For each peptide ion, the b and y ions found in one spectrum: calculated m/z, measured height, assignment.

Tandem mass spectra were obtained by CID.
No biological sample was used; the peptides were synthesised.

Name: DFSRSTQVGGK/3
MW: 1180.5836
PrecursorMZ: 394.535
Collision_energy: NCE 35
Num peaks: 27
131.081 1 y3(2+)
147.113 4 y1
180.616 5 y4(2+)
204.134 3 y2
244.645 12 y5(2+)
253.622 6 b4(2+)
261.156 55 y3
263.103 112 b2
295.169 6 y6(2+)
297.138 3 b5(2+)
338.685 37 y7(2+)
347.661 36 b6(2+)
350.135 14 b3
360.224 87 y4
411.691 32 b7(2+)
416.735 23 y8(2+)
460.251 999 y9(2+)
488.283 39 y5
506.236 4 b4
518.246 8 b10(2+)
533.786 13 y10(2+)
589.330 2 y6
593.268 3 b5
676.362 7 y7
694.315 5 b6
822.374 6 b7
921.442 1 b8

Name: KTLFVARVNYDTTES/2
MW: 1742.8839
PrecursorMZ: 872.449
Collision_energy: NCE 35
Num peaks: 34
336.140 7 y3
343.234 8 b3
408.758 12 b7(2+)
437.188 14 y4
458.292 2 b8(2+)
490.302 31 b4
515.314 3 b9(2+)
552.215 30 y5
578.267 8 y10(2+)
589.371 60 b5
596.846 26 b10(2+)
654.359 157 b11(2+)
660.408 32 b6
704.883 93 b12(2+)
715.278 44 y6
755.407 187 b13(2+)
757.878 14 y13(2+)
808.402 86 y14(2+)
816.509 216 b7
819.928 999 b14(2+)
829.321 38 y7
915.577 108 b8
928.389 21 y8
1029.620 135 b9
1084.491 57 y9
1155.528 125 y10
1192.684 140 b10
1254.596 72 y11
1307.711 111 b11
1401.664 53 y12
1408.758 25 b12
1509.806 11 b13
1514.749 35 y13
1615.796 51 y14

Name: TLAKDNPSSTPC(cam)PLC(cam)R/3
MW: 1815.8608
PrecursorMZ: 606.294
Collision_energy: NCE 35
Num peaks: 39
175.119 13 y1
215.139 81 b2
265.153 2 b5(2+)
273.147 16 y4(2+)
286.176 11 b3
322.174 3 b6(2+)
335.150 24 y2
353.162 13 y5(2+)
370.701 10 b7(2+)
401.689 578 y6(2+)
414.217 97 b8(2+)
414.271 97 b4
452.212 193 y7(2+)
457.733 38 b9(2+)
495.728 49 y8(2+)
508.256 180 b10(2+)
529.298 23 b5
539.244 16 y9(2+)
545.286 195 y4
587.771 69 y10(2+)
636.798 77 b12(2+)
643.341 54 b6
644.792 29 y11(2+)
685.324 24 b13(2+)
702.306 32 y12(2+)
705.317 52 y5
740.394 16 b7
741.867 25 b14(2+)
766.353 24 y13(2+)
802.370 999 y6
821.882 101 b15(2+)
827.426 53 b8
858.414 4 y15(2+)
903.418 38 y7
914.458 76 b9
990.450 62 y8
1015.505 239 b10
1077.482 3 y9
1272.589 11 b12

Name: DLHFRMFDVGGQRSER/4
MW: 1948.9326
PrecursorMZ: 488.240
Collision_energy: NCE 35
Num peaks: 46
175.119 55 y1
183.103 20 y4(3+)
196.100 3 y3(2+)
229.118 46 b2
257.126 5 b4(2+)
263.804 3 y7(3+)
267.467 2 b6(3+)
274.151 3 y4(2+)
296.826 9 y8(3+)
304.162 13 y2
316.490 3 b7(3+)
335.169 105 y9(3+)
335.177 105 b5(2+)
338.180 7 y5(2+)
366.177 221 b3
391.194 30 y3
395.202 209 y7(2+)
400.697 63 b6(2+)
406.862 5 b10(3+)
425.869 18 b11(3+)
427.872 11 y11(3+)
444.736 701 y8(2+)
468.556 163 b12(3+)
474.231 118 b7(2+)
479.905 701 y12(3+)
502.249 277 y9(2+)
513.246 21 b4
520.589 16 b13(3+)
531.745 274 b8(2+)
549.600 3 b14(3+)
574.615 999 y14(3+)
581.279 47 b9(2+)
592.614 143 b15(3+)
609.790 22 b10(2+)
612.309 22 y15(3+)
638.301 11 b11(2+)
641.304 160 y11(2+)
669.347 14 b5
675.353 10 y5
702.330 6 b12(2+)
719.354 5 y12(2+)
732.375 2 y6
780.380 10 b13(2+)
800.387 14 b6
947.456 6 b7
1062.483 7 b8

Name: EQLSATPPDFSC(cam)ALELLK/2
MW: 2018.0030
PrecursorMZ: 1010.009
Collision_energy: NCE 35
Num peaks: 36
371.193 24 b3
373.281 14 y3
458.225 9 b4
502.324 21 y4
529.262 16 b5
540.792 3 y9(2+)
598.305 4 y10(2+)
615.408 17 y5
630.309 95 b6
686.445 27 y6
695.358 176 y12(2+)
727.362 16 b7
745.882 42 y13(2+)
781.400 31 y14(2+)
824.415 24 b8
846.475 37 y7
881.458 39 y16(2+)
933.507 77 y8
939.442 16 b9
945.487 78 y17(2+)
1080.576 44 y9
1086.510 25 b10
1173.542 16 b11
1195.603 20 y10
1292.656 35 y11
1333.573 13 b12
1389.708 999 y12
1404.610 11 b13
1490.756 121 y13
1517.694 16 b14
1561.793 37 y14
1646.737 11 b15
1648.825 28 y15
1759.821 9 b16
1761.909 6 y16
1889.968 4 y17

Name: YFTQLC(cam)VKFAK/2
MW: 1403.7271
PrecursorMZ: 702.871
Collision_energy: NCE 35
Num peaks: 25
218.150 51 y2
296.694 8 y5(2+)
311.139 177 b2
365.218 262 y3
376.710 30 y6(2+)
412.187 242 b3
433.252 9 y7(2+)
493.313 222 y4
497.281 180 y8(2+)
540.245 46 b4
547.805 999 y9(2+)
592.382 153 y5
594.299 26 b9(2+)
621.339 183 y10(2+)
653.329 129 b5
752.412 545 y6
813.360 36 b6
865.496 496 y7
912.428 107 b7
993.555 281 y8
1040.523 64 b8
1094.603 507 y9
1187.592 154 b9
1241.671 22 y10
1258.629 174 b10

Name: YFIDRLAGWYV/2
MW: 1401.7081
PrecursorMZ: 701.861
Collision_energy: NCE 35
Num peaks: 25
281.150 422 y2
311.139 61 b2
348.179 1 b5(2+)
424.223 18 b3
440.240 3 b7(2+)
467.229 37 y3
490.253 1 y8(2+)
524.250 101 y4
539.250 26 b4
546.795 25 y9(2+)
561.790 161 b9(2+)
595.287 65 y5
620.330 32 y10(2+)
643.322 395 b10(2+)
695.351 25 b5
708.372 2 y6
808.435 150 b6
864.473 32 y7
879.472 552 b7
936.494 135 b8
979.500 93 y8
1092.584 165 y9
1122.573 999 b9
1239.652 5 y10
1285.636 26 b10

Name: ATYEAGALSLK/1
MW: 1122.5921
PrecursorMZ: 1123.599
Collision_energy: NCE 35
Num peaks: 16
336.155 20 b3
347.229 175 y3
460.313 563 y4
465.198 255 b4
531.350 255 y5
536.235 65 b5
588.372 684 y6
593.257 152 b6
659.409 999 y7
664.294 494 b7
777.378 347 b8
788.451 271 y8
864.410 258 b9
951.515 417 y9
977.494 106 b10
1052.562 71 y10

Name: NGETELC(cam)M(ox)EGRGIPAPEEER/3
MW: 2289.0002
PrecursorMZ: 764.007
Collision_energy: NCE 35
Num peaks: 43
281.627 2 y4(2+)
301.114 10 b3
304.162 6 y2
330.153 9 y5(2+)
365.672 1 y6(2+)
402.162 2 b4
414.198 97 y7(2+)
433.204 5 y3
499.251 4 y9(2+)
531.205 8 b5
562.247 7 y4
577.302 3 y10(2+)
605.812 4 y11(2+)
644.289 10 b6
647.264 42 b11(2+)
659.299 79 y5
670.334 11 y12(2+)
675.774 247 b12(2+)
730.337 19 y6
732.316 925 b13(2+)
743.851 18 y13(2+)
780.843 11 b14(2+)
804.319 5 b7
816.361 24 b15(2+)
823.867 22 y14(2+)
827.389 999 y7
880.409 31 y15(2+)
929.409 4 b17(2+)
940.473 3 y8
944.930 28 y16(2+)
951.355 5 b8
993.930 3 b18(2+)
997.495 13 y9
1058.452 3 b19(2+)
1059.975 9 y18(2+)
1080.397 8 b9
1088.486 1 y19(2+)
1137.419 4 b10
1153.596 3 y10
1210.617 3 y11
1293.520 5 b11
1350.541 7 b12
1463.625 45 b13

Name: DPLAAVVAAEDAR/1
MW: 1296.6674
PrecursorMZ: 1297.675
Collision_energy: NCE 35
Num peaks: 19
361.183 1 y3
397.208 1 b4
468.245 6 b5
490.226 1 y4
561.263 2 y5
567.314 11 b6
632.300 4 y6
666.382 8 b7
731.368 3 y7
737.419 9 b8
808.456 8 b9
830.437 2 y8
901.474 5 y9
937.499 14 b10
972.511 8 y10
1052.526 2 b11
1085.595 34 y11
1123.563 3 b12
1182.648 999 y12

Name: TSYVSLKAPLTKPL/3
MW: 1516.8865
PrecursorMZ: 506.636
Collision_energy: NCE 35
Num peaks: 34
189.087 121 b2
229.155 66 y2
286.194 1 y5(2+)
334.721 391 y6(2+)
352.150 77 b3
357.250 13 y3
370.239 102 y7(2+)
390.219 19 b7(2+)
425.737 73 b8(2+)
434.287 46 y8(2+)
451.219 86 b4
458.297 54 y4
474.263 32 b9(2+)
490.829 102 y9(2+)
530.805 18 b10(2+)
534.345 532 y10(2+)
538.251 17 b5
571.381 42 y5
581.329 6 b11(2+)
583.879 431 y11(2+)
645.377 13 b12(2+)
651.335 25 b6
665.411 999 y12(2+)
668.434 154 y6
693.903 28 b13(2+)
708.927 186 y13(2+)
739.471 39 y7
779.430 26 b7
850.467 116 b8
867.566 4 y8
980.650 1 y9
1060.604 1 b10
1067.682 1 y10
1161.651 4 b11

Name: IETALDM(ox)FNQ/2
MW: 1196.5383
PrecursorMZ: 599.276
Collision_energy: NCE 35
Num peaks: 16
243.134 44 b2
261.119 50 y2
344.182 55 b3
408.188 83 y3
415.219 65 b4
528.303 412 b5
555.223 194 y4
643.330 165 b6
670.250 499 y5
783.334 78 y6
790.365 121 b7
854.371 80 y7
937.434 133 b8
955.419 30 y8
1051.476 999 b9
1084.462 3 y9

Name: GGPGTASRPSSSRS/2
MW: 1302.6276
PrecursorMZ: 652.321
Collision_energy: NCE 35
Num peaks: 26
212.103 7 b3
262.151 14 y2
269.124 52 b4
349.183 45 y3
370.172 46 b5
388.704 14 y7(2+)
432.220 20 y8(2+)
436.215 47 y4
441.209 18 b6
467.739 111 y9(2+)
478.233 6 b11(2+)
518.263 18 y10(2+)
521.749 55 b12(2+)
523.247 18 y5
528.241 30 b7
595.300 130 y12(2+)
599.800 999 b13(2+)
620.300 773 y6
623.810 49 y13(2+)
684.342 260 b8
776.401 10 y7
781.395 8 b9
863.433 20 y8
868.427 39 b10
955.459 38 b11
1042.491 58 b12